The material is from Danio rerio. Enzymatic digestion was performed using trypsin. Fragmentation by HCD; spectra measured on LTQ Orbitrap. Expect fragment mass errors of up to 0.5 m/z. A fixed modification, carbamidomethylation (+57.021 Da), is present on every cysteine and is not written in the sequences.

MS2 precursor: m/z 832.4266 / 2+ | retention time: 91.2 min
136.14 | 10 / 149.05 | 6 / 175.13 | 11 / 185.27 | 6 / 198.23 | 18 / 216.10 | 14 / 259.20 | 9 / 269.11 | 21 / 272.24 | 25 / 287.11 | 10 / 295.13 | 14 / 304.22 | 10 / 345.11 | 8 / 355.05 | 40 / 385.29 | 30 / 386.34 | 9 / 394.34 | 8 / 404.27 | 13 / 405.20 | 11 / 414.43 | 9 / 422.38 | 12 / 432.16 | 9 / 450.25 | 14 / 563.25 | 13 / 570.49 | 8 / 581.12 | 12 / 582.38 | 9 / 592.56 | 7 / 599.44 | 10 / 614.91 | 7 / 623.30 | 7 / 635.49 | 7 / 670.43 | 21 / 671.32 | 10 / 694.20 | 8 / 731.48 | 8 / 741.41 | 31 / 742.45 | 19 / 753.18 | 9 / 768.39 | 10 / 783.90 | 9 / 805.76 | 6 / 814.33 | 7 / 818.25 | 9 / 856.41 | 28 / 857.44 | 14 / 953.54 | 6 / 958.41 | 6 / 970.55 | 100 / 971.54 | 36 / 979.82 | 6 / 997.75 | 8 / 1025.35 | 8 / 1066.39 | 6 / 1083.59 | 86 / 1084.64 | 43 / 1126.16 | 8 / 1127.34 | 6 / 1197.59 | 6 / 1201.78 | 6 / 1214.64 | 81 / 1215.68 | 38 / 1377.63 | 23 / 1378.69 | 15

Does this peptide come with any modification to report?
No, nothing to report.

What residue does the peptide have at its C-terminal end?
R (arginine).

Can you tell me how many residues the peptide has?
Number of residues: 16.

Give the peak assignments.
y1: 175.13
y2: 272.24
y3: 385.29
y5: 599.44
y6: 670.43
y7: 741.41
y8: 856.41
y9: 970.55
y10: 1083.59
y11: 1214.64
y12: 1377.63
y14^2: 768.39
b3: 216.10
b4: 287.11
b5: 450.25
b6: 581.12
b7: 694.20
y5-NH3: 582.38
y9-NH3: 953.54
y11-NH3: 1197.59
b3-H2O: 198.23
b4-H2O: 269.11
b5-H2O: 432.16
b6-H2O: 563.25
a4: 259.20
Imm-Y: 136.14
y3 isotope: 386.34
y6 isotope: 671.32
y7 isotope: 742.45
y8 isotope: 857.44
y9 isotope: 971.54
y10 isotope: 1084.64
y11 isotope: 1215.68
y12 isotope: 1378.69

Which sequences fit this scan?
AGSAYMINDAATILPR
Est. probability: 0.99